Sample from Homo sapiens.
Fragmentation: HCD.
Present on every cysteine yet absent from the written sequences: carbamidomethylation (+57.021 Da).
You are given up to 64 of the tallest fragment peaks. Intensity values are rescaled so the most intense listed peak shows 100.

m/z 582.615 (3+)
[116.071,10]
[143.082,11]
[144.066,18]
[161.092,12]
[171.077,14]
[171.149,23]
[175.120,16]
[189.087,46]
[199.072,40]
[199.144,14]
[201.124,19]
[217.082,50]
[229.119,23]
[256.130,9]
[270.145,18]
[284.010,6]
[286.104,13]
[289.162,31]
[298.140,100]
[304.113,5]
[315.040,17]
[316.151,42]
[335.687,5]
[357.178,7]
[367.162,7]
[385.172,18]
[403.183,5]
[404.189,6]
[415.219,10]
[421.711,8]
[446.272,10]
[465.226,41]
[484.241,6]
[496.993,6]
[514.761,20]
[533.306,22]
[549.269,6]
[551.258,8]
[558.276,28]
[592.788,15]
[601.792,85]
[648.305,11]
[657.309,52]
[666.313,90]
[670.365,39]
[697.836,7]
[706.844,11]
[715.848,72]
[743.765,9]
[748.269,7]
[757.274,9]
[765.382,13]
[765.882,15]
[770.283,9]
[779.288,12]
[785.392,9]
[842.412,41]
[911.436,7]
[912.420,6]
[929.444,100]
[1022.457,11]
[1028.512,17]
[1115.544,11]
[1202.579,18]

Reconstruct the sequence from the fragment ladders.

Precursor m/z 582.615, charge 3+, neutral mass 1744.823 Da.

Series: y; read from: C-terminus; start: water plus a proton (19.018):
y1 175.120: +156.102 = R
y ion 446.272: +271.152 = a stretch that the mass alone does not identify
y ion 533.306: +87.034 = S
y ion 670.365: +137.059 = H
y ion 785.392: +115.027 = D
y ion 842.412: +57.020 = G
y ion 929.444: +87.032 = S
y ion 1028.512: +99.068 = V
y ion 1115.544: +87.032 = S
y ion 1202.579: +87.035 = S
Step from the last y ion to MH+: 543.25 = a stretch that the mass alone does not identify

b fragments, read from the N-terminus, starting with one proton (1.007):
b2 217.082: +216.075 = tentatively D + T, or E + S, order unknown
b3 316.151: +99.069 = V
b4 415.219: +99.068 = V

b 415.219 plus y 1202.579 differs from the neutral mass plus two protons by 129.04 = E

Partial sequence: [gap 216.075]VVESSVSGDHS[gap 271.152]R.

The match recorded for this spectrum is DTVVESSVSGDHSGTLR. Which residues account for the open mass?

216.075: DT, 216.075 by calculation
271.152: GTL, 271.153 by calculation
The whole peptide comes to 1744.823 Da, against 1744.823 measured.

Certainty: secure
Peak assignments: VV-CO internal = 171.149, y1 = 175.120, a2 = 189.087, b2-H2O = 199.072, VV internal = 199.144, TV internal = 201.124, b2 = 217.082, VE internal = 229.119, ESS-H2O internal = 286.104, b3-H2O = 298.140, ESS internal = 304.113, b3 = 316.151, y6^2 = 335.687, VESS internal = 403.183, b4 = 415.219, y8^2 = 421.711, y4 = 446.272, y9^2 = 465.226, y10^2 = 514.761, y5 = 533.306, y11-H2O^2 = 549.269, y11^2 = 558.276, y12-H2O^2 = 592.788, y12^2 = 601.792, y13-H2O^2 = 657.309, y13^2 = 666.313, y6 = 670.365, y14-H2O^2 = 706.844, y14^2 = 715.848, y15^2 = 765.382, y15^2 isotope = 765.882, y7 = 785.392, y8 = 842.412, y9-H2O = 911.436, y9-NH3 = 912.420, y9 = 929.444, y10 = 1028.512, y11 = 1115.544, y12 = 1202.579